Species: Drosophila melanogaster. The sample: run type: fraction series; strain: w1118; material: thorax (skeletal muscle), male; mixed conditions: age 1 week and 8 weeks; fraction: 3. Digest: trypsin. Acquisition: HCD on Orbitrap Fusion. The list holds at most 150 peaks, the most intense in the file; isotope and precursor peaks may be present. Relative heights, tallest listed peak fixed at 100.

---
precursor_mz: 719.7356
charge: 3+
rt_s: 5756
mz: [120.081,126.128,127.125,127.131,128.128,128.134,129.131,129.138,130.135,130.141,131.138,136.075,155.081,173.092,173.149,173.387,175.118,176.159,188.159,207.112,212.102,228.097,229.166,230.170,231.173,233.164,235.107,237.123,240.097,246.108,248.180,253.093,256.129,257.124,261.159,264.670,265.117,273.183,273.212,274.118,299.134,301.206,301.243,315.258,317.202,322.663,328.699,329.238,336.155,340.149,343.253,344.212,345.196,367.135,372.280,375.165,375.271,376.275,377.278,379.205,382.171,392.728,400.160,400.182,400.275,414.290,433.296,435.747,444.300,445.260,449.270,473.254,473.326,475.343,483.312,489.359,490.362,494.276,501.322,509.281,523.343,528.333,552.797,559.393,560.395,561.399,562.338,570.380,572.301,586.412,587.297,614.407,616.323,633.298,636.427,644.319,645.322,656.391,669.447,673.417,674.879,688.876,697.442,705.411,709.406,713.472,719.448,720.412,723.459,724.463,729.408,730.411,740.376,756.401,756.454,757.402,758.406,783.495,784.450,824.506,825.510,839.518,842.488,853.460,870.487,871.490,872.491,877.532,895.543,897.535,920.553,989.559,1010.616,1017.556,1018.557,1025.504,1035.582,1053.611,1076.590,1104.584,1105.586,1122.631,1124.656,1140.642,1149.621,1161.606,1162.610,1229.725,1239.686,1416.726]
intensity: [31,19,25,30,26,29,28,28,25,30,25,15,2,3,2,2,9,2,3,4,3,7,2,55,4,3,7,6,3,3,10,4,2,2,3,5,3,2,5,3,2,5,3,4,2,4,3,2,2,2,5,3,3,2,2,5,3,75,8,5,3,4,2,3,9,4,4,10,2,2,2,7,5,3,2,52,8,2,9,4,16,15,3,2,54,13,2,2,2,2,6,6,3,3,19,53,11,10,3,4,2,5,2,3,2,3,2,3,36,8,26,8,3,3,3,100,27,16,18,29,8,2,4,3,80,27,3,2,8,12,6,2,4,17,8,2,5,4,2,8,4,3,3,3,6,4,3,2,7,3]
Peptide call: [TMT6plex]-NENGIIFSGTATYALK[TMT6plex]
P(correct): 99%
Close rivals: none
Mods: a TMT 6/10/11-plex tag on the N-terminus and a TMT 6/10/11-plex tag on K16; Elemental formula: C92[13C]8H159N21[15N]2O29; Calculated monoisotopic mass: 2156.1883 Da; Error: -1.5 ppm; Intensity explained: 75%; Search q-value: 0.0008; From protein: Apolipophorins (apolpp, Q9V496); Neutral mass: 2156.185 Da; Order taken from the database: none
Peak annotations:
imm. F	120.081
reporter	126.128
reporter	127.125
reporter	127.131
reporter	128.128
reporter	128.134
reporter	129.131
reporter	129.138
reporter	130.135
reporter	130.141
reporter	131.138
imm. Y	136.075
TA-H2O internal	155.081
TA internal	173.092
FS-CO internal	207.112
SGT-H2O internal	228.097
intact tag	230.170
intact tag M+1	231.173
IF-CO internal	233.164
FS internal	235.107
TY-CO internal	237.123
SGT internal	246.108
IF internal	261.159
TY internal	265.117
ATY internal	336.155
b1	344.212
y1	376.275
y1 M+1	377.278
a2	445.260
b2	473.254
y2	489.359
y2 M+1	490.362
y3	560.395
y3 M+1	561.399
b3	587.297
a4	616.323
b4	644.319
b4 M+1	645.322
y4	723.459
y4 M+1	724.463
a5	729.408
a5 M+1	730.411
b5-NH3	740.376
b5	757.402
b5 M+1	758.406
y5	824.506
y5 M+1	825.510
a6	842.488
b6-NH3	853.460
b6	870.487
b6 M+1	871.490
b6 M+2	872.491
y6-H2O	877.532
y6	895.543
a7	989.559
b7	1017.556
b7 M+1	1018.557
y8	1053.611
a8	1076.590
b8	1104.584
b8 M+1	1105.586
y9-H2O	1122.631
y9	1140.642
b9	1161.606
b9 M+1	1162.610
b12-H2O	1416.726